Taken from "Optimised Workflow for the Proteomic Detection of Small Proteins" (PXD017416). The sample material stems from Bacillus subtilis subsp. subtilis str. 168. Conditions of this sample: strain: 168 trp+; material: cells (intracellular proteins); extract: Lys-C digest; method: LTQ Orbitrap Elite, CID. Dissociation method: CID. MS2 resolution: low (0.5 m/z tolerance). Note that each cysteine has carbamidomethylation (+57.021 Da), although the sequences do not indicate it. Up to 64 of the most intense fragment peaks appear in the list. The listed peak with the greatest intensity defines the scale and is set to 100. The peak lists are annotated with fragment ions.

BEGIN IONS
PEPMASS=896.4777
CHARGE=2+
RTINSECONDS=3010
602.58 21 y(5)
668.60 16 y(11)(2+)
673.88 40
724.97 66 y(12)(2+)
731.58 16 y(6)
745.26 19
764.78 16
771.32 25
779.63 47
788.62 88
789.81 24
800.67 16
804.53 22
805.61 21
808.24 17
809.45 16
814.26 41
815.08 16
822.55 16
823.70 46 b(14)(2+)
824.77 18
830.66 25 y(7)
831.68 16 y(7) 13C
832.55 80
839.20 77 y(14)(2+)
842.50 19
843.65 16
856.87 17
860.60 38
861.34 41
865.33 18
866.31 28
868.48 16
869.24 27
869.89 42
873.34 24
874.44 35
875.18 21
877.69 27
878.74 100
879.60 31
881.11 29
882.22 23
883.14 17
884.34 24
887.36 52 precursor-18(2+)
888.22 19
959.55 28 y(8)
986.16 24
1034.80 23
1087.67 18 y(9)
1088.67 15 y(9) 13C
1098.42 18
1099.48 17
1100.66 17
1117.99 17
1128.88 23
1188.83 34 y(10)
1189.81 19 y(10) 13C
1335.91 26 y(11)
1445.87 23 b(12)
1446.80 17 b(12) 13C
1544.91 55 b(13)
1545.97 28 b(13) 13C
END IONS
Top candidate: DVELFTQEVERVVTK (near certain)
Mods: none; Formula: C79H130N20O27; Calculated monoisotopic mass: 1790.9414 Da; Precursor mass error: -0.3 ppm; Observed mass: 1790.941 Da